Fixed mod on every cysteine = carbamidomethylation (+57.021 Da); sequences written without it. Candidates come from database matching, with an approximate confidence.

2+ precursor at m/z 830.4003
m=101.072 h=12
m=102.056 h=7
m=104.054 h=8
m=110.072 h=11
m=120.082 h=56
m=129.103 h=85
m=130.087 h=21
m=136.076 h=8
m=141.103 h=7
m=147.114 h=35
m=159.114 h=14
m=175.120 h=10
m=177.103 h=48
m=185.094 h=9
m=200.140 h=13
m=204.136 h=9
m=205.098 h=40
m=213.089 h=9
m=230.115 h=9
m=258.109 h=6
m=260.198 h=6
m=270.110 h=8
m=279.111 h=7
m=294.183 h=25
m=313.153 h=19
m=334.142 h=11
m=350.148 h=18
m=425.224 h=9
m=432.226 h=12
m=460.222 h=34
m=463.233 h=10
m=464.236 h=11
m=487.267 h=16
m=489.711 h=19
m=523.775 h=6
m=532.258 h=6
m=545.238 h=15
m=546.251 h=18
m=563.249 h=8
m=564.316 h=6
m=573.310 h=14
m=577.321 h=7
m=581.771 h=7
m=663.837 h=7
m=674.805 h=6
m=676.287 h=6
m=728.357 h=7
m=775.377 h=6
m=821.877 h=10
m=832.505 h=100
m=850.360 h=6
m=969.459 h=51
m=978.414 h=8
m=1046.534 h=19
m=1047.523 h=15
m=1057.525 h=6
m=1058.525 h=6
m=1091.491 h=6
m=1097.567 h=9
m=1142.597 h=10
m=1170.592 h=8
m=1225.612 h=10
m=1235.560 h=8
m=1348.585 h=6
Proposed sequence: GFETGAKPSMTQMFK
How sure: 99%
PTMs: none; Elemental formula: C73H114N18O22S2; Calculated mass: 1658.7796 Da; Precursor mass error: +3.9 ppm; Cleavages seen: 8 of 14; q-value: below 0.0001; Observed mass: 1658.786 Da; Order taken from the database: G1-F2, G5-A6, P8-Q12
Interpreted peaks:
m/z 129.10: y1-18
m/z 120.08: imm F
m/z 969.46: y8
m/z 177.10: a2
m/z 205.10: b2
m/z 147.11: y1
m/z 294.18: y2
m/z 130.09: y1-17
m/z 545.24: b6-18
m/z 101.07: imm Q
m/z 334.14: b3
m/z 1225.61: y11
m/z 425.22: y3
m/z 230.12: internal TGA
m/z 563.25: b6
m/z 104.05: imm M
m/z 663.84: y12^2
m/z 102.06: imm E
m/z 728.36: y13^2
m/z 674.81: b13-18^2
m/z 676.29: internal PSMTQM

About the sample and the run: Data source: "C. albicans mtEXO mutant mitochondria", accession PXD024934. The sample under study is from Candida albicans. Sample details: material: isolated mitochondria; extract: FASP trypsin digest. The protein sample was treated with trypsin for digestion. MS instrument: LTQ Orbitrap Elite | fragmentation: HCD.